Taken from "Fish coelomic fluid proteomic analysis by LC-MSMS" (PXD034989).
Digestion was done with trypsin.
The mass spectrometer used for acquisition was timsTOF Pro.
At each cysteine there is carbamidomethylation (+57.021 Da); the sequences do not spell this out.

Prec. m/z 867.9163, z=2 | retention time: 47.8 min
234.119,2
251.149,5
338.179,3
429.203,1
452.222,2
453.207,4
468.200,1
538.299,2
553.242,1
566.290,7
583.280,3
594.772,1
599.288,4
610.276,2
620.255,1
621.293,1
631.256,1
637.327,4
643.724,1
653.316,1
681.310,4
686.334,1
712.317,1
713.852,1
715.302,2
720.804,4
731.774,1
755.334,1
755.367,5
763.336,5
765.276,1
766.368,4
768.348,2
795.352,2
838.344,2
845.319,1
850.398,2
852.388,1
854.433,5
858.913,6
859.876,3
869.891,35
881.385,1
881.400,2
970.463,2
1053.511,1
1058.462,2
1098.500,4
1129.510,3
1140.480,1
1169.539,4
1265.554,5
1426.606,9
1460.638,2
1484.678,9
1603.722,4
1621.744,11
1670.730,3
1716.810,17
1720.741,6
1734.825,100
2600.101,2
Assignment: LHSDLAEDVATSSSFR
Certainty: 0.99
Not ruled out: n/a
PTMs: none
Molecular formula: C73H115N21O28
Calculated monoisotopic mass: 1733.8220 Da
Explained intensity: 56%
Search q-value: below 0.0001
Observed mass: 1733.818 Da
Stretches of unproven order: A10-T11, S12-R16
Annotation: b2 251.149 | b3 338.179 | b4 453.207 | a5 538.299 | b5 566.290 | y5 583.280 | b6 637.327 | y7 755.367 | b7 766.368 | y8 854.433 | p-H2O++ 858.913 | b8 881.400 | y10 1098.500 | y11 1169.539 | y14 1484.678 | y15-H2O 1603.722 | y15 1621.744 | p 1734.825